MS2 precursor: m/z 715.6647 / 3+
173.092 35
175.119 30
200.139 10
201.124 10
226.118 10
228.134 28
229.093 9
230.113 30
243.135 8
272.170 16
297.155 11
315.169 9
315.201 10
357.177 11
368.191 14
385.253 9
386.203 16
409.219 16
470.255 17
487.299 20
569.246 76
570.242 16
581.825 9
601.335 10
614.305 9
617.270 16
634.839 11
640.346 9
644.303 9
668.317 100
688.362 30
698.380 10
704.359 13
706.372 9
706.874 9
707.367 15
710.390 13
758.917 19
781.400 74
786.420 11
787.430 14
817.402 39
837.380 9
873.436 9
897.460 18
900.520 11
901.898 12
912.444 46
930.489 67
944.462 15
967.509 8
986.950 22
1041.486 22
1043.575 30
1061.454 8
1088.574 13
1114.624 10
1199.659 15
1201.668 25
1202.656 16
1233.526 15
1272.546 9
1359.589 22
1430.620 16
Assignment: TAGLEDKASAC[Carbamidomethyl]EMLVC[Carbamidomethyl]YAR
Probability: 99%
Modifications: carbamidomethylation on C11 and carbamidomethylation on C16; Error: +1.0 ppm; Bonds covered: 15 of 18; Species: Nasonia vitripennis; Measured neutral mass: 2143.972 Da
Fragment matches: 668.317 -> y5, 569.246 -> y4, 781.400 -> y6, 912.444 -> y7, 173.092 -> b2, 175.119 -> y1, 230.113 -> b3, 1041.486 -> y8, 1359.589 -> y11, 986.950 -> y17(2+), 617.270 -> b12(2+), 409.219 -> y3, 1430.620 -> y12, 1233.526 -> b12, 944.462 -> b10, 901.898 -> y15(2+), 200.139 -> internal-KA, 1272.546 -> y10, 873.436 -> b9, 837.380 -> y14(2+), 243.135 -> internal-LE

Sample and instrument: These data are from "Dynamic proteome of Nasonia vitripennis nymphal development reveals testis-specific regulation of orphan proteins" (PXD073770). The specimen is from Nasonia vitripennis. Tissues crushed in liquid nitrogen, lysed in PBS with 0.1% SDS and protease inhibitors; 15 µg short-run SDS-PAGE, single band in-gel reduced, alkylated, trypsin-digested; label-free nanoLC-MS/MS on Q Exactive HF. Proteolysis was carried out with trypsin. The instrument used was Q Exactive HF.